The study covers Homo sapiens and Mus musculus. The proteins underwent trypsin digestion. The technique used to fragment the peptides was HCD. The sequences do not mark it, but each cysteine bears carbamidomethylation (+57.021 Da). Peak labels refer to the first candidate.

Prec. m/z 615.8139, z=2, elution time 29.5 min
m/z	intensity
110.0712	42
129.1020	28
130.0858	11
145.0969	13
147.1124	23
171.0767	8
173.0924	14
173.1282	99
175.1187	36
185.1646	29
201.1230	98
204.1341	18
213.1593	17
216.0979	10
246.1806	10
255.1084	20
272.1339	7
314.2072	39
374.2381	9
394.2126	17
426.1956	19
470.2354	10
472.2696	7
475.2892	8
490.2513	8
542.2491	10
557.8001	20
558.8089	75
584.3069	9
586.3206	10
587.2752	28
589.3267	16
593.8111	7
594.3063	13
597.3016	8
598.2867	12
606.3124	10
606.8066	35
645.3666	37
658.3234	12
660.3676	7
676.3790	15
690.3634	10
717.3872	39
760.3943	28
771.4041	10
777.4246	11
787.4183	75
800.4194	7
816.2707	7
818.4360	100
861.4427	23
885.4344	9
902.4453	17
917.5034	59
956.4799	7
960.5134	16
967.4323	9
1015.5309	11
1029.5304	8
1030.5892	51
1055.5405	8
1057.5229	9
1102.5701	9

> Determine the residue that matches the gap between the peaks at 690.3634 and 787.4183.
gap=97.0549; residue=proline (P); residue mass=97.0528

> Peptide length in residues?
It contains 11 residues.

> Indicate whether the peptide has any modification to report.
No.

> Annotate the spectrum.
mz,ion
147.11,y1
246.18,y2
490.25,y4
690.36,y6
787.42,y7
394.21,y7²⁺
902.45,y8
1015.53,y9
1102.57,y10
216.10,b2
129.10,y1-H2O
130.09,y1-NH3
426.20,b4-H2O
967.43,b9-H2O
606.81,p-H2O²⁺

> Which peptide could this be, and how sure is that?
QSLDPTVDEVK, 0.99

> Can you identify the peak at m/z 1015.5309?
Peak at m/z 1015.5309, assigned y9: the last 9 residues (LDPTVDEVK), charge 1+.

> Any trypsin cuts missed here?
None were missed.